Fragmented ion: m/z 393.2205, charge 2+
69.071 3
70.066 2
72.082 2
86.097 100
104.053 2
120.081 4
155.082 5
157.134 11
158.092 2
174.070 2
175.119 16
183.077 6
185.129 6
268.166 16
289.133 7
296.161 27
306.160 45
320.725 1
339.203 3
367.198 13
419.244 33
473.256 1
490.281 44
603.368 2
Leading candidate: [-17.0265]-QALALMR (possible, 55%) / [-17.0265]-QAIAIMR (possible, 45%)
Leucine and isoleucine cannot be told apart here.
Measured neutral mass: 784.426 Da
Peak annotations (first sequence): imm L/I at 86.10, y(2) at 306.16, y(4) at 490.28, y(3) at 419.24, b(3) at 296.16, y(1) at 175.12, a(3) at 268.17, b(4) at 367.20, internal AL-CO at 157.13, y(2)-NH3 at 289.13, b(2) at 183.08, internal AL at 185.13, a(2) at 155.08, a(4) at 339.20, y(5) at 603.37, imm M at 104.05, y(1)-NH3 at 158.09, y(4)-NH3 at 473.26

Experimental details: Taxonomy: Synechocystis sp. PCC 6803 substr. GT-I. Sample details: strain: PCC 6803 substrain GT-I; material: cells; medium: BG-11; setting: turbidostat photobioreactor, artificial day-night light regime, 7% CO2. The protein sample was treated with trypsin for digestion. The spectra come from Q Exactive HF, and fragmentation was by HCD.